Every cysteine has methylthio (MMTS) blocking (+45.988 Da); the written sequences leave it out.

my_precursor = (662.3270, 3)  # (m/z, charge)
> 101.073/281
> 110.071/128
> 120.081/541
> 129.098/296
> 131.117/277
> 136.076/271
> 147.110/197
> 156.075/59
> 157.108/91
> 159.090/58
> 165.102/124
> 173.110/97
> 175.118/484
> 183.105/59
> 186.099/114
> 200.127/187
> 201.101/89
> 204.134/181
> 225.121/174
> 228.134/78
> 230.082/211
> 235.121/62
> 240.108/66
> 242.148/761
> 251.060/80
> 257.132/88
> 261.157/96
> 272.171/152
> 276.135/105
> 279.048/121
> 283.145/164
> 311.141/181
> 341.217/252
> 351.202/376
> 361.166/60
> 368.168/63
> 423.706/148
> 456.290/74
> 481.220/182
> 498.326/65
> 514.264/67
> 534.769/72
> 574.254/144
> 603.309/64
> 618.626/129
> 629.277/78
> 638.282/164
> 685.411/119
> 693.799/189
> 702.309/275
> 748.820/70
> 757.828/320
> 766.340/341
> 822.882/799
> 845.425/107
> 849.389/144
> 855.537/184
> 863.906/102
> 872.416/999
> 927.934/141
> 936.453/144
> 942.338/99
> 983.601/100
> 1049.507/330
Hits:
- IQVLQQQADDAEERADR | 0.99
Modifications: none
Chemical formula: C80H133N27O32
Calculated monoisotopic mass: 1983.9610 Da
Intensity explained: 48%
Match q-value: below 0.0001
Observed mass: 1983.959 Da
Order not shown by the fragments: A8-D9, A11-D16
Peaks accounted for:
> 101.073/281 [?]
> 110.071/128 [?]
> 120.081/541 [?]
> 129.098/296 [?]
> 131.117/277 [?]
> 136.076/271 [?]
> 147.110/197 [?]
> 156.075/59 [?]
> 157.108/91 [y1-H2O]
> 159.090/58 [?]
> 165.102/124 [?]
> 173.110/97 [?]
> 175.118/484 [y1]
> 183.105/59 [?]
> 186.099/114 [?]
> 200.127/187 [?]
> 201.101/89 [?]
> 204.134/181 [?]
> 225.121/174 [b2-NH3]
> 228.134/78 [QV internal]
> 230.082/211 [?]
> 235.121/62 [?]
> 240.108/66 [?]
> 242.148/761 [b2]
> 251.060/80 [?]
> 257.132/88 [?]
> 261.157/96 [?]
> 272.171/152 [?]
> 276.135/105 [?]
> 279.048/121 [?]
> 283.145/164 [?]
> 311.141/181 [?]
> 341.217/252 [b3]
> 351.202/376 [?]
> 361.166/60 [?]
> 368.168/63 [?]
> 423.706/148 [y7^2]
> 456.290/74 [?]
> 481.220/182 [y8^2]
> 498.326/65 [?]
> 514.264/67 [?]
> 534.769/72 [?]
> 574.254/144 [y10^2]
> 603.309/64 [?]
> 618.626/129 [?]
> 629.277/78 [y11-H2O^2]
> 638.282/164 [y11^2]
> 685.411/119 [?]
> 693.799/189 [y12-NH3^2]
> 702.309/275 [y12^2]
> 748.820/70 [?]
> 757.828/320 [y13-NH3^2]
> 766.340/341 [y13^2]
> 822.882/799 [y14^2]
> 845.425/107 [?]
> 849.389/144 [?]
> 855.537/184 [?]
> 863.906/102 [y15-NH3^2]
> 872.416/999 [y15^2]
> 927.934/141 [y16-NH3^2]
> 936.453/144 [y16^2]
> 942.338/99 [?]
> 983.601/100 [?]
> 1049.507/330 [?]

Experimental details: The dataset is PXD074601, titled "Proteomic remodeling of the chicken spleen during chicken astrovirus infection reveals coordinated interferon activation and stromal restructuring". The biological material was derived from Gallus gallus. Experimental condition: strain: specific-pathogen-free White Leghorn; material: spleen; time: 4 days post-infection. Peptides were generated by digestion with trypsin. Tandem mass spectra were obtained on Q Exactive.